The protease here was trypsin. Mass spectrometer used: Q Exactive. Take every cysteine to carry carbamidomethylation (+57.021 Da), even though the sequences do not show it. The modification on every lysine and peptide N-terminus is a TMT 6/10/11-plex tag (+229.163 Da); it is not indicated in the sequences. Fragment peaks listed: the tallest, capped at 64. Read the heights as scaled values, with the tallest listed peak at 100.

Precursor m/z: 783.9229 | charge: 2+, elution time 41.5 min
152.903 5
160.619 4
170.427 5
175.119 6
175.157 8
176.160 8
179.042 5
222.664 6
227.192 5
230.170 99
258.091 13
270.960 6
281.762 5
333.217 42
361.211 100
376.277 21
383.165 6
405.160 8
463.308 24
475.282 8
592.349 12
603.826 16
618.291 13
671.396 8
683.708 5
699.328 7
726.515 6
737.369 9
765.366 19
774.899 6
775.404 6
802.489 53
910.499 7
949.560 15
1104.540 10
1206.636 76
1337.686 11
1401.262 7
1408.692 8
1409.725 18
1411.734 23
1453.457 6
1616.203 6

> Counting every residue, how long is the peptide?
Its length is 9 residues.

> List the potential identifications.
MPCFPIESK
Probability: 0.99

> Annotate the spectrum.
mz,ion
230.170,intact tag
258.091,int PC
333.217,a1
361.211,b1
376.277,y1
405.160,int PCF
463.308,y2
475.282,y6^2
592.349,y3
603.826,y8^2
618.291,b3
737.369,a4
765.366,b4
775.404,p-17^2
802.489,y5
949.560,y6
1104.540,b7
1206.636,y8

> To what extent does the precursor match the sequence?
theoretical_mz=783.9249; error=-2.5 ppm.

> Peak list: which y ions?
y1, y2, y3, y5, y6 and y8.